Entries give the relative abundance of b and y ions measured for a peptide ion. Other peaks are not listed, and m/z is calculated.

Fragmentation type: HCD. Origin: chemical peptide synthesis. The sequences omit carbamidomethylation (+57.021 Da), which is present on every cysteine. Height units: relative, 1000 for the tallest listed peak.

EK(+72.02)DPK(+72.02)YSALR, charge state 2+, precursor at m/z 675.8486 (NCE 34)
```
mz=175.119; h=180; label=y1
mz=288.203; h=32; label=y2
mz=330.166; h=54; label=b2
mz=359.240; h=51; label=y3
mz=445.193; h=45; label=b3
mz=446.272; h=216; label=y4
mz=453.756; h=323; label=y7(2+)
mz=609.336; h=330; label=y5
mz=611.327; h=18; label=y9(2+)
mz=809.452; h=105; label=y6
mz=906.504; h=1000; label=y7
mz=1021.531; h=311; label=y8
mz=1063.494; h=11; label=b8
```

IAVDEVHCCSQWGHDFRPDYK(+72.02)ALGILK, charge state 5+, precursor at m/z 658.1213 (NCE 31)
```
mz=147.113; h=400; label=y1
mz=185.128; h=376; label=b2
mz=187.144; h=100; label=y3(2+)
mz=260.197; h=340; label=y2
mz=284.197; h=37; label=b3
mz=373.281; h=2; label=y3
mz=399.224; h=642; label=b4
mz=407.773; h=6; label=y7(2+)
mz=430.302; h=4; label=y4
mz=449.266; h=25; label=y11(3+)
mz=462.716; h=60; label=b8(2+)
mz=498.289; h=36; label=y12(3+)
mz=528.266; h=91; label=b5
mz=543.386; h=6; label=y5
mz=546.819; h=7; label=y9(2+)
mz=601.325; h=80; label=y15(3+)
mz=614.424; h=12; label=y6
mz=663.351; h=107; label=y16(3+)
mz=732.323; h=37; label=b18(3+)
mz=735.048; h=9; label=y18(3+)
mz=743.316; h=10; label=b12(2+)
mz=746.930; h=55; label=y12(2+)
mz=764.394; h=46; label=b7
mz=804.443; h=21; label=y13(2+)
mz=840.356; h=1000; label=b14(2+)
mz=841.735; h=36; label=y20(3+)
mz=872.973; h=92; label=y14(2+)
mz=887.421; h=2; label=y21(3+)
mz=901.483; h=256; label=y15(2+)
mz=920.444; h=14; label=y22(3+)
mz=971.404; h=13; label=b16(2+)
mz=977.603; h=56; label=y8
mz=994.523; h=34; label=y16(2+)
mz=1034.823; h=23; label=y25(3+)
mz=1047.495; h=16; label=b26(3+)
mz=1189.683; h=31; label=y10
mz=1337.084; h=15; label=b21(2+)
mz=1345.784; h=6; label=y11
```

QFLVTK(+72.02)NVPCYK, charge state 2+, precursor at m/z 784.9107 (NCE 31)
```
mz=147.113; h=352; label=y1
mz=276.134; h=784; label=b2
mz=310.176; h=529; label=y2
mz=389.218; h=1000; label=b3
mz=488.287; h=157; label=b4
mz=567.260; h=84; label=y4
mz=589.334; h=94; label=b5
mz=711.858; h=40; label=b11(2+)
mz=720.881; h=20; label=y11(2+)
mz=780.371; h=42; label=y6
mz=903.493; h=21; label=b7
mz=1259.645; h=10; label=b10
```

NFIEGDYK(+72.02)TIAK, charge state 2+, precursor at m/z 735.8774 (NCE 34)
```
mz=147.113; h=306; label=y1
mz=218.150; h=219; label=y2
mz=262.119; h=959; label=b2
mz=331.234; h=129; label=y3
mz=375.203; h=570; label=b3
mz=432.282; h=364; label=y4
mz=632.398; h=205; label=y5
mz=795.461; h=343; label=y6
mz=910.488; h=130; label=y7
mz=967.509; h=759; label=y8
mz=1096.552; h=1000; label=y9
mz=1209.636; h=599; label=y10
```

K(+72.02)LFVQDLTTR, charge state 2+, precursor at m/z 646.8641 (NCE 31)
```
mz=175.119; h=273; label=y1
mz=276.167; h=85; label=y2
mz=303.166; h=18; label=y5(2+)
mz=314.207; h=407; label=b2
mz=367.196; h=75; label=y6(2+)
mz=377.214; h=107; label=y3
mz=402.219; h=57; label=b6(2+)
mz=461.276; h=277; label=b3
mz=490.298; h=164; label=y4
mz=546.806; h=17; label=y9(2+)
mz=560.344; h=16; label=b4
mz=605.325; h=108; label=y5
mz=733.384; h=640; label=y6
mz=832.452; h=514; label=y7
mz=979.521; h=1000; label=y8
mz=1017.562; h=12; label=b8
mz=1092.605; h=240; label=y9
```

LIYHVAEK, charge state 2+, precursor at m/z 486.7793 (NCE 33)
```
mz=147.113; h=357; label=y1
mz=227.175; h=826; label=b2
mz=276.155; h=67; label=y2
mz=292.164; h=163; label=y5(2+)
mz=347.193; h=266; label=y3
mz=373.695; h=214; label=y6(2+)
mz=446.261; h=434; label=y4
mz=527.298; h=51; label=b4
mz=583.320; h=339; label=y5
mz=626.366; h=111; label=b5
mz=746.383; h=1000; label=y6
mz=859.467; h=136; label=y7
```

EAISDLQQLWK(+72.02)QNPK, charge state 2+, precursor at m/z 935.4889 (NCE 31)
```
mz=147.113; h=253; label=y1
mz=201.087; h=922; label=b2
mz=244.166; h=729; label=y2
mz=314.171; h=311; label=b3
mz=358.208; h=534; label=y3
mz=486.267; h=455; label=y4
mz=493.277; h=22; label=y7(2+)
mz=516.230; h=262; label=b5
mz=621.336; h=42; label=y9(2+)
mz=629.314; h=185; label=b6
mz=686.383; h=1000; label=y5
mz=757.373; h=77; label=b7
mz=835.449; h=2; label=y13(2+)
mz=862.436; h=78; label=b14(2+)
mz=870.968; h=13; label=y14(2+)
mz=872.462; h=954; label=y6
mz=885.431; h=135; label=b8
mz=985.547; h=652; label=y7
mz=998.515; h=174; label=b9
mz=1113.605; h=559; label=y8
mz=1184.595; h=12; label=b10
mz=1241.664; h=375; label=y9
mz=1354.748; h=210; label=y10
mz=1384.711; h=24; label=b11
mz=1469.775; h=151; label=y11
mz=1512.769; h=6; label=b12
mz=1556.807; h=245; label=y12
mz=1669.891; h=2; label=y13
```

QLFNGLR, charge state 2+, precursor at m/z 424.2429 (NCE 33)
```
mz=175.119; h=408; label=y1
mz=242.150; h=43; label=b2
mz=288.203; h=55; label=y2
mz=345.224; h=311; label=y3
mz=459.267; h=627; label=y4
mz=606.336; h=1000; label=y5
mz=719.420; h=152; label=y6
```

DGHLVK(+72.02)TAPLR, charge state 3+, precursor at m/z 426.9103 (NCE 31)
```
mz=173.056; h=57; label=b2
mz=175.119; h=338; label=y1
mz=193.132; h=136; label=y3(2+)
mz=212.103; h=18; label=b4(2+)
mz=228.650; h=37; label=y4(2+)
mz=288.203; h=104; label=y2
mz=310.115; h=233; label=b3
mz=361.695; h=62; label=b6(2+)
mz=379.232; h=49; label=y6(2+)
mz=385.256; h=1000; label=y3
mz=412.219; h=73; label=b7(2+)
mz=423.199; h=282; label=b4
mz=447.738; h=21; label=b8(2+)
mz=456.293; h=233; label=y4
mz=522.267; h=297; label=b5
mz=557.341; h=386; label=y5
mz=722.383; h=112; label=b6
mz=757.457; h=5; label=y6
mz=823.431; h=42; label=b7
mz=894.468; h=4; label=b8
```

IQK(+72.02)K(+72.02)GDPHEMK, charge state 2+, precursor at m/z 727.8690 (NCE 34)
```
mz=147.113; h=138; label=y1
mz=242.150; h=183; label=b2
mz=278.153; h=65; label=y2
mz=407.196; h=82; label=y3
mz=442.266; h=187; label=b3
mz=544.255; h=52; label=y4
mz=607.298; h=58; label=y9(2+)
mz=641.308; h=1000; label=y5
mz=642.382; h=28; label=b4
mz=813.356; h=201; label=y7
mz=814.430; h=45; label=b6
mz=1013.472; h=229; label=y8
mz=1213.588; h=309; label=y9
```

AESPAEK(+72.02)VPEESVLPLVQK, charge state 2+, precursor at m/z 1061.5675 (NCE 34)
```
mz=147.113; h=227; label=y1
mz=201.087; h=170; label=b2
mz=275.171; h=140; label=y2
mz=374.240; h=168; label=y3
mz=385.172; h=172; label=b4
mz=584.377; h=1000; label=y5
mz=697.461; h=182; label=y6
mz=785.368; h=214; label=b7
mz=1238.699; h=979; label=y11
mz=1337.767; h=212; label=y12
```